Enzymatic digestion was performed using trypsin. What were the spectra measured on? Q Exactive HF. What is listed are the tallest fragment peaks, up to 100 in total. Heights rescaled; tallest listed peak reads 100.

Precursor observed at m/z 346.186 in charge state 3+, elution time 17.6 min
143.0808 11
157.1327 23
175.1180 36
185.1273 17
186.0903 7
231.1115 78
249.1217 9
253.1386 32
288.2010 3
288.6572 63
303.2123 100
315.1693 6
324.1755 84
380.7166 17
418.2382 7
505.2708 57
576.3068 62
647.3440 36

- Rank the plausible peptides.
  EFLAASDKR 99%

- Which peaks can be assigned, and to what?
  175.1180 = y1; 303.2123 = y2; 418.2382 = y3; 505.2708 = y4; 253.1386 = y4++; 576.3068 = y5; 288.6572 = y5++; 647.3440 = y6; 324.1755 = y6++; 380.7166 = y7++; 315.1693 = y6-H2O++; 249.1217 = a2; 143.0808 = int. AA; 157.1327 = int. LA-CO; 185.1273 = int. LA

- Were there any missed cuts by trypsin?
  Total missed: 1 (after K8).

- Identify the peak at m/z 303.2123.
  At m/z 303.2123: y2, corresponding to the last 2 residues (KR), charge 1+.

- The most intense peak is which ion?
  m/z 303.2123 = y2; the last 2 residues (KR), charge 1+.